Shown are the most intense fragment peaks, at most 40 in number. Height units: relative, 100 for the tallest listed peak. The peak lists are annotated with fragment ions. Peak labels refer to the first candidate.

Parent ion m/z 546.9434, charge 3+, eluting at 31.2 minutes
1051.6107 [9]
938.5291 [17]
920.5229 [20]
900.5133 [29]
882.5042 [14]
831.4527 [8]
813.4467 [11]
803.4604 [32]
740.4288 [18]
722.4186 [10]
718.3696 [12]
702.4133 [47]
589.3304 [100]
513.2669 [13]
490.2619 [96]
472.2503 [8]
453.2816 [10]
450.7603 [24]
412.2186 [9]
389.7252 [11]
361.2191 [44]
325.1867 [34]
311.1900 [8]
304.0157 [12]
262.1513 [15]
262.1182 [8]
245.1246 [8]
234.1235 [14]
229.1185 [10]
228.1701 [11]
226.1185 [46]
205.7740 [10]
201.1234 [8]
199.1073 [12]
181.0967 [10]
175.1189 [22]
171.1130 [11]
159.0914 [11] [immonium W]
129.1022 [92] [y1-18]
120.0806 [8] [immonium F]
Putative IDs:
- KFMLQWESHTFGK: 0.60
- something else: 0.40
Measured neutral mass: 1637.808 Da
Likely co-fragmented peptide: KVPQVSTPTLVEVSR, charge 3, m/z 547.32; its peaks: y1 at 175.1189, b2 at 228.1701, y2 at 262.1513, y3 at 361.2191, b4 at 453.2816, y4 at 490.2619, y5 at 589.3304, y6 at 702.4133, b7 at 740.4288, y7 at 803.4604, y8 at 900.5133, b9 at 938.5291, b10 at 1051.6107

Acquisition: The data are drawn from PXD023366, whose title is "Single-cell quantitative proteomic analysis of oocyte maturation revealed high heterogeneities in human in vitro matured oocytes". Biological source: Homo sapiens. The proteins had been digested by trypsin. Spectra from Q Exactive HF, fragmentation method HCD.